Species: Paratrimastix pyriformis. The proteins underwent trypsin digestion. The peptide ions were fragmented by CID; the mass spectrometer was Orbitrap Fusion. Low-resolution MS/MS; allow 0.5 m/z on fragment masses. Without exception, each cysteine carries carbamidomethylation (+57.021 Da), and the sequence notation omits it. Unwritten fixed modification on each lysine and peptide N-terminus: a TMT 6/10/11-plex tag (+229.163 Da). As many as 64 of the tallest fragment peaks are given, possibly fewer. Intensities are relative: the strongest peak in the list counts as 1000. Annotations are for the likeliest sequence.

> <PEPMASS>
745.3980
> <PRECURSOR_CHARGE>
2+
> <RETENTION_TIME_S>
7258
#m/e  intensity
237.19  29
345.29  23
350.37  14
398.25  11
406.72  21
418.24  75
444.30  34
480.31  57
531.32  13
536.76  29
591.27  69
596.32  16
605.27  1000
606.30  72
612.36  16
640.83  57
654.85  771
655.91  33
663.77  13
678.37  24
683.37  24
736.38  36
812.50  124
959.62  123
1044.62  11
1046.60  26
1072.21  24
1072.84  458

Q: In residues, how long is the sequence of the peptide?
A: The peptide is 11 residues long.

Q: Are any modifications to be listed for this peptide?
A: No modifications to list.

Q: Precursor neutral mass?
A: Subtract 1.00728 from the m/z and multiply the result by 2: 1488.781 Da.

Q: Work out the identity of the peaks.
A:
m/z 418.24: y3 +HVY
m/z 531.32: y4 +I
m/z 678.37: y5 +F
m/z 1046.60: y9
m/z 345.29: b1 +D
m/z 444.30: b2 +V
m/z 612.36: b4 +PA
m/z 683.37: b5 +A
m/z 812.50: b6 +E
m/z 959.62: b7 +F
m/z 605.27: b9^2 +IH
m/z 654.85: b10^2 +V
m/z 736.38: precursor-H2O^2

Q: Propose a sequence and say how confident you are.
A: DVPAAEFIHVY [near certain]